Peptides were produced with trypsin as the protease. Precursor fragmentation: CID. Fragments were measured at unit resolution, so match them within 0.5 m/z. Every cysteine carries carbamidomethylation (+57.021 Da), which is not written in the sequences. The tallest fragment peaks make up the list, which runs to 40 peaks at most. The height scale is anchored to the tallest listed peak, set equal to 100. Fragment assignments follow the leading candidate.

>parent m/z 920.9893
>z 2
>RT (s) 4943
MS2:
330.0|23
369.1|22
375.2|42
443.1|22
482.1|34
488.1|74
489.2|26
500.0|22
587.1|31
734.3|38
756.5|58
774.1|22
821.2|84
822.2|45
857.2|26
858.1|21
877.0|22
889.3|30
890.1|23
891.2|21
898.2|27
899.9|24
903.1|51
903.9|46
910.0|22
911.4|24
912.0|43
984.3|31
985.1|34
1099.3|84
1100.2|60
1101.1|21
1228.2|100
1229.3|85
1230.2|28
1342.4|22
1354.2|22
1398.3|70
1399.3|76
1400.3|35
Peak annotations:
b3	330.0
y3	375.2
b4	443.1
b5-H2O	482.1
y4	488.1
y4 M+1	489.2
b5	500.0
y5	587.1
y6	734.3
y13 2+	756.5
y7	821.2
y7 M+1	822.2
b8	857.2
parent-H2O 2+	912.0
y8	984.3
y9	1099.3
y9 M+1	1100.2
y10	1228.2
y10 M+1	1229.3
y12	1398.3
y12 M+1	1399.3
Interpretation: LSEIGLEDYSFVLLSR
ID confidence: very strong
Modified residues: none; Mass error: +1.2 ppm; Matched intensity: 68%; Bond coverage: 11 of 15; Order taken from the database: L1-E3, L14-R16